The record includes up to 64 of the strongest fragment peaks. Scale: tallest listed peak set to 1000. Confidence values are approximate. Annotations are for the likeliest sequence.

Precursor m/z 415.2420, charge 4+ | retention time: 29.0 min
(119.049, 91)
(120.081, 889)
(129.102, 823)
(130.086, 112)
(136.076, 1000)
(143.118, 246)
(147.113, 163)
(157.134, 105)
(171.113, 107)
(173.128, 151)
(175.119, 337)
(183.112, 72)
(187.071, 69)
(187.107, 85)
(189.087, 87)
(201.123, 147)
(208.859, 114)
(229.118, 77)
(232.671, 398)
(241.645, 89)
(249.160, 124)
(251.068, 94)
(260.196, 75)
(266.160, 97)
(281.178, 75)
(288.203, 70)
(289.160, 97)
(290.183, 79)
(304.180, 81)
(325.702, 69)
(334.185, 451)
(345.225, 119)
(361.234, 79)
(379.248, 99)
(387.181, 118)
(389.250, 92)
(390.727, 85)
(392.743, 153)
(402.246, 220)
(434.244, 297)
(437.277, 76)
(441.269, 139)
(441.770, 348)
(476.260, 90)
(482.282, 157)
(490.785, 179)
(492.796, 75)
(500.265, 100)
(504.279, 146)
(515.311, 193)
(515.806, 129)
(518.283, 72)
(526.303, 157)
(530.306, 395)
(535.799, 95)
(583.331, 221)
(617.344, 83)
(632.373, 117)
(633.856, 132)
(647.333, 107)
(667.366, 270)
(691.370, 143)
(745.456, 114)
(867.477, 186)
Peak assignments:
m/z 175.119: y(1)+
m/z 289.160: y(2)+
m/z 402.246: y(3)+
m/z 530.306: y(4)+
m/z 667.366: y(5)+
m/z 334.185: y(5)++
m/z 390.727: y(6)++
m/z 867.477: y(7)+
m/z 434.244: y(7)++
m/z 490.785: y(8)++
m/z 526.303: y(9)++
m/z 266.160: b(2)+
m/z 379.248: b(3)+
m/z 304.180: b(5)++
m/z 361.234: b(3)-H2O+
Ranking:
1. HKLLDALSLHQLNR, 99%
Mods: none | Molecular formula: C73H124N24O20 | Mass error: -2.1 ppm | Cleavages seen: 11 of 13 | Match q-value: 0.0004 | Neutral mass: 1656.939 Da | Order not shown by the fragments: H1-K2, L4-D5

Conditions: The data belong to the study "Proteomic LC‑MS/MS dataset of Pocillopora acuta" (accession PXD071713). Sample source (organism): Pocillopora acuta. Conditions of this sample: material: whole larvae (pool of 10); time: planula larva. Digestion enzyme: trypsin. The measurements used Q Exactive HF as the mass spectrometer and HCD for fragmentation.